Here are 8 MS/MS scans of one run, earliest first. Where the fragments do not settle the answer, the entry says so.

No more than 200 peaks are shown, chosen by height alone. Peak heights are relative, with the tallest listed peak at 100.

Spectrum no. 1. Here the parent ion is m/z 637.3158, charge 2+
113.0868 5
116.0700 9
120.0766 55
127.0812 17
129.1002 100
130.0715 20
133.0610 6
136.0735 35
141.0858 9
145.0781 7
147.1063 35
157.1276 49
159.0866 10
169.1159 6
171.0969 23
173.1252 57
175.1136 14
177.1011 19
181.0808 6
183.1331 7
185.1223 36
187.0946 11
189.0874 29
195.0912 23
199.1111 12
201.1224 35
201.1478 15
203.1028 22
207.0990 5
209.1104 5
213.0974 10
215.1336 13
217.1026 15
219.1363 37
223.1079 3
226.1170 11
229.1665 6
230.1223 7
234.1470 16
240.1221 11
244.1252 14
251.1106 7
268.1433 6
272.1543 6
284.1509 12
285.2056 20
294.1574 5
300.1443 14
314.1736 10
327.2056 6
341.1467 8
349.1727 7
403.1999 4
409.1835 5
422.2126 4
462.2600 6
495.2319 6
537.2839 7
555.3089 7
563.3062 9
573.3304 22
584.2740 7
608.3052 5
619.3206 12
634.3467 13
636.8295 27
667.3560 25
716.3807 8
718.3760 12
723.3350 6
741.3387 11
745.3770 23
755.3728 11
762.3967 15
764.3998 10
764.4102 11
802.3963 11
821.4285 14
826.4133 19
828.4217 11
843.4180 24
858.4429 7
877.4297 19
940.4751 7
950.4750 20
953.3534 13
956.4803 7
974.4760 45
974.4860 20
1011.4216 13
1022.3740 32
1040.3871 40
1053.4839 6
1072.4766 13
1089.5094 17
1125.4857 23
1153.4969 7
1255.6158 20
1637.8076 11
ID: ALDPDQATLDSK
Probability correct: 90%
Lower-ranked matches: none found
Monoisotopic mass: 1272.6198 Da | Error: -2.1 ppm
Interpreted peaks: 234.1470: y2 | 349.1727: y3 | 462.2600: y4 | 563.3062: y5 | 634.3467: y6 | 762.3967: y7 | 877.4297: y8 | 974.4760: y9 | 1089.5094: y10 | 745.3770: y7-NH3 | 956.4803: y9-H2O | 1072.4766: y10-NH3

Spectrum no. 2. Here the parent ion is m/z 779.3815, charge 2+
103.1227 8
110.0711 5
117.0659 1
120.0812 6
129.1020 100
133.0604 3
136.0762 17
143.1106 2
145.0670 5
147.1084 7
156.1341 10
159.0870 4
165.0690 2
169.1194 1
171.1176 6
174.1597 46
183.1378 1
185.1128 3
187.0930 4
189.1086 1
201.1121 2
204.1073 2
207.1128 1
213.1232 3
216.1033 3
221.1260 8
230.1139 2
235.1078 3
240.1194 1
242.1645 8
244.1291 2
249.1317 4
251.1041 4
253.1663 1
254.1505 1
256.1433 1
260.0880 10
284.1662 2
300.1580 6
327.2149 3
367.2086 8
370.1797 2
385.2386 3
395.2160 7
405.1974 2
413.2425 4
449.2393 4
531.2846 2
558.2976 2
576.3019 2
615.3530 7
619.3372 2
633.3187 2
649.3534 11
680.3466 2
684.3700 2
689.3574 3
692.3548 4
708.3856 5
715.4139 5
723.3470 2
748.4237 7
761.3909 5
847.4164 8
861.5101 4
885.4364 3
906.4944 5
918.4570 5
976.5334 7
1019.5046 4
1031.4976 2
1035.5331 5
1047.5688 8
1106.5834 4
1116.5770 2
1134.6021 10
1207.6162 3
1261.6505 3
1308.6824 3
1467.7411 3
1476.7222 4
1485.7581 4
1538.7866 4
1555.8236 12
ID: SGDYSADLVSLNTSK selected as M+1
Probability correct: 99%
Lower-ranked matches: none found
Monoisotopic mass: 1555.7366 Da
Interpreted peaks: 449.2393: y4 | 649.3534: y6 | 748.4237: y7 | 861.5101: y8 | 976.5334: y9 | 1047.5688: y10 | 1134.6021: y11 | 260.0880: b3 | 129.1020: y1-H2O | 117.0659: a2 | 136.0762: Y immonium

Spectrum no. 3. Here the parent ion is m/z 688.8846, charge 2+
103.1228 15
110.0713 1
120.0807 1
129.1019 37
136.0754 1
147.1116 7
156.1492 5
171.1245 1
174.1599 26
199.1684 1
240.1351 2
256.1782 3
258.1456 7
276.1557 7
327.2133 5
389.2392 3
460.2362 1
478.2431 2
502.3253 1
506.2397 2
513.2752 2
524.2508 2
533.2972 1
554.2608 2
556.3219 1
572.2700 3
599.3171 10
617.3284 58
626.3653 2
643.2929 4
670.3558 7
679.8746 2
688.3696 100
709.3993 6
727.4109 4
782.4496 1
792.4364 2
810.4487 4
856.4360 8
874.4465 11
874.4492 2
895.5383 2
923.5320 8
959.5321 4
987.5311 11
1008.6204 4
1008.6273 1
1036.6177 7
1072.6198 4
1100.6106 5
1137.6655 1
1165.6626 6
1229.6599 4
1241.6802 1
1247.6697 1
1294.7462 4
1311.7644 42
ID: RINELTM(ox)LIEK selected as M+1
Probability correct: 99%
Lower-ranked matches: none found
Monoisotopic mass: 1374.7541 Da
Interpreted peaks: 147.1116: y1 | 276.1557: y2 | 389.2392: y3 | 502.3253: y4 | 513.2752: b4 | 626.3653: b5 | 727.4109: b6 | 874.4465: b7 | 987.5311: b8 | 1100.6106: b9 | 1229.6599: b10 | 129.1019: y1-H2O | 258.1456: y2-H2O | 709.3993: b6-H2O | 810.4487: b7-CH4SO | 856.4360: b7-H2O | 923.5320: b8-CH4SO | 1036.6177: b9-CH4SO | 1165.6626: b10-CH4SO | 959.5321: a8 | 1072.6198: a9 | 679.8746: parent-NH3^2

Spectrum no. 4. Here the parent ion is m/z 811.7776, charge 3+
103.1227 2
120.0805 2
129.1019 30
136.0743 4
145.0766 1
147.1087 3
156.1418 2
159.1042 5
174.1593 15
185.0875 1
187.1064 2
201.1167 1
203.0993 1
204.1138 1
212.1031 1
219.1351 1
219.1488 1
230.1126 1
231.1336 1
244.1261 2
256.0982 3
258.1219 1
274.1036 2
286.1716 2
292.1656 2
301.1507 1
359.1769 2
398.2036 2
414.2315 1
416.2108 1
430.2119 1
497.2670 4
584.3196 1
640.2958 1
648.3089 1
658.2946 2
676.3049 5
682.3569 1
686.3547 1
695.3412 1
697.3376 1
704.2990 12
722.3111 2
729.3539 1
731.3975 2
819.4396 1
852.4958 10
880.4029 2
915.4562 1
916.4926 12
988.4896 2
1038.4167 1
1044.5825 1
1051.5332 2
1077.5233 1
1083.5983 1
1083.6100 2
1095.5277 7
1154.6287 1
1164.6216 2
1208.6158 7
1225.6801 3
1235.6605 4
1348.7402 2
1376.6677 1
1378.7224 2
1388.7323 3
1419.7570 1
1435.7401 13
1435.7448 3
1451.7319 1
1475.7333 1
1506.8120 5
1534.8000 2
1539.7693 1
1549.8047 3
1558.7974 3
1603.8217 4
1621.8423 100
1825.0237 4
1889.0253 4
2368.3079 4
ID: GTGSLKPTLLDAAYKPTVTPVM(ox)R selected as M+1
Probability correct: 45%
Lower-ranked matches: GTGSLKPTLLDAAYKP(ox)TVTPVMR selected as M+1 10%; GTGSLKPTLLDAAYKPTVTP(ox)VMR selected as M+1 5%
Interpreted peaks for the leading candidate: 819.4396: y7 | 916.4926: y8 | 1044.5825: y9 | 1889.0253: y17 | 416.2108: b5 | 1083.6100: b11 | 1225.6801: b13 | 1388.7323: b14 | 852.4958: y8-CH4SO | 1825.0237: y17-CH4SO | 398.2036: b5-H2O | 686.3547: b14-NH3^2 | 136.0743: Y immonium

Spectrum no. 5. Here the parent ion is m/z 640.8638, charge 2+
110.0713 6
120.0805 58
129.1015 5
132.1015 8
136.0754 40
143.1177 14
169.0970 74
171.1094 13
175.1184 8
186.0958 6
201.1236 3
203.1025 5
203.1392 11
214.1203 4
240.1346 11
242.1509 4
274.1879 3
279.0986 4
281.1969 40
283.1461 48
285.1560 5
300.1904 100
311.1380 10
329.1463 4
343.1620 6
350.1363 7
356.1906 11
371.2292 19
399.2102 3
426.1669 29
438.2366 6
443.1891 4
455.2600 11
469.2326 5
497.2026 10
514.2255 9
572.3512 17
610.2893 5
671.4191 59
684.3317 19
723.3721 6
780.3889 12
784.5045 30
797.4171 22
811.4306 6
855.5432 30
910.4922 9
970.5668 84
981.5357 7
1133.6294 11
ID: AVANVNDIIAPAL
Probability correct: 99%
Lower-ranked matches: none found
Monoisotopic mass: 1279.7136 Da | Error: -0.4 ppm
Interpreted peaks: 132.1015: y1 | 203.1392: y2 | 300.1904: y3 | 371.2292: y4 | 171.1094: b2 | 242.1509: b3 | 356.1906: b4 | 455.2600: b5 | 684.3317: b7 | 797.4171: b8 | 910.4922: b9 | 981.5357: b10 | 438.2366: b5-NH3 | 780.3889: b8-NH3 | 143.1177: a2 | 240.1346: APA internal | 285.1560: VAN internal | 329.1463: VND internal | 343.1620: NDI internal | 443.1891: NVND internal

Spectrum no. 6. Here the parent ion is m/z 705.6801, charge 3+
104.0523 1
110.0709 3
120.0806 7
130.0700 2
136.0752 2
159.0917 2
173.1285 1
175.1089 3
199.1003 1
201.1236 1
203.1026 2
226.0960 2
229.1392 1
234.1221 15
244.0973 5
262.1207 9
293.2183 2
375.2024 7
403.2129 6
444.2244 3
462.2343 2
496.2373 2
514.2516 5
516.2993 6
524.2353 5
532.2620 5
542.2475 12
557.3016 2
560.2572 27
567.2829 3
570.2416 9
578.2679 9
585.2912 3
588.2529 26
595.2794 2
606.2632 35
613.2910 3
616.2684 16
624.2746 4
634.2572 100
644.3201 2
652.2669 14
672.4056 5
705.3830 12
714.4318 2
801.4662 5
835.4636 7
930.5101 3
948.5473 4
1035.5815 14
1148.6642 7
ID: NEIASFFGTSEESVVLPMR selected as M+2
Probability correct: 90%
Lower-ranked matches: none found
Monoisotopic mass: 2112.0198 Da
Interpreted peaks: 403.2129: y3 | 516.2993: y4 | 714.4318: y6 | 801.4662: y7 | 930.5101: y8 | 244.0973: b2 | 644.3201: y12-NH3^2 | 104.0523: M immonium | 120.0806: F immonium

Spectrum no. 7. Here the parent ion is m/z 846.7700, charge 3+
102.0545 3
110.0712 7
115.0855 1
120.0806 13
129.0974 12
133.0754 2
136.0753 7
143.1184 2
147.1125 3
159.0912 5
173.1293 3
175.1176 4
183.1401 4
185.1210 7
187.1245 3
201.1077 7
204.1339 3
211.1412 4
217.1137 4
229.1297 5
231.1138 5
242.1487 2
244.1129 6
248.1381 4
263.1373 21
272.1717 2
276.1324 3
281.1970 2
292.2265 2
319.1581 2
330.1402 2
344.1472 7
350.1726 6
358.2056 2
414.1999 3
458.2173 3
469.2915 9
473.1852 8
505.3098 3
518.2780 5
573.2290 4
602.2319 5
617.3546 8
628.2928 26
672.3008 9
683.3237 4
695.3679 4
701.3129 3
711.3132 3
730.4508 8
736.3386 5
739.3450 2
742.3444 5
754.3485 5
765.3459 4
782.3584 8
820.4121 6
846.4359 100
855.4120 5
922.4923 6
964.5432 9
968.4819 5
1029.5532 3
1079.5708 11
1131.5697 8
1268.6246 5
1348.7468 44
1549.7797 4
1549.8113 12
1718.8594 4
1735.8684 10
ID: QFAENVIWPALHYILNPPDDGK selected as M+1
Probability correct: 95%
Lower-ranked matches: none found
Monoisotopic mass: 2536.2751 Da
Interpreted peaks: 147.1125: y1 | 204.1339: y2 | 319.1581: y3 | 628.2928: y6 | 742.3444: y7 | 855.4120: y8 | 1131.5697: y10 | 1268.6246: y11 | 1549.8113: y14 | 1735.8684: y15 | 276.1324: b2 | 1718.8594: y15-NH3 | 330.1402: b3-NH3 | 573.2290: b5-NH3 | 672.3008: b6-NH3 | 248.1381: a2 | 846.4359: parent^3 | 414.1999: AENV internal | 102.0545: E immonium | 110.0712: H immonium | 120.0806: F immonium | 136.0753: Y immonium | 159.0912: W immonium

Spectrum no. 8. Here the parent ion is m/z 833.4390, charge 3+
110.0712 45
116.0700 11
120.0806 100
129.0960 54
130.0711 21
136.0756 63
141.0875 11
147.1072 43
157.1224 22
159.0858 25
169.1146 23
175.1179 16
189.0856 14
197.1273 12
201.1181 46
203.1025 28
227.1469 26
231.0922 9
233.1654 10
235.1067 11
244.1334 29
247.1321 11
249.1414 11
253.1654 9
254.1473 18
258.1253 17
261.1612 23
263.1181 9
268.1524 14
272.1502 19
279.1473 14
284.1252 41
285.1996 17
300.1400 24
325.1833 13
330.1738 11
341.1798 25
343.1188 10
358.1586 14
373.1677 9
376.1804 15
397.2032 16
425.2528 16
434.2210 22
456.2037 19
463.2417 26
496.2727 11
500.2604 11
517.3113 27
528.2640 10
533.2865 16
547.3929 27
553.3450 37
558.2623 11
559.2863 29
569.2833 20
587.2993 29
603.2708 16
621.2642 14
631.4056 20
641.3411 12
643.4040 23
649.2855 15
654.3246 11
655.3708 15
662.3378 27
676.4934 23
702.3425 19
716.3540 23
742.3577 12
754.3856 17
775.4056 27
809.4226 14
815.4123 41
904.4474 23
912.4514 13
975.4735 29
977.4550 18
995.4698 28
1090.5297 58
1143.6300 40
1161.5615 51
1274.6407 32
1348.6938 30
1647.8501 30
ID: STETALSYAALILADAEIEVSAEK selected as M+3
Probability correct: 90%
Lower-ranked matches: none found
Monoisotopic mass: 2494.2690 Da
Interpreted peaks: 434.2210: y4 | 533.2865: y5 | 662.3378: y6 | 775.4056: y7 | 904.4474: y8 | 1090.5297: y10 | 1161.5615: y11 | 1274.6407: y12 | 189.0856: b2 | 995.4698: b10 | 977.4550: b10-H2O | 136.0756: Y immonium

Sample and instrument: Digestion protease: trypsin.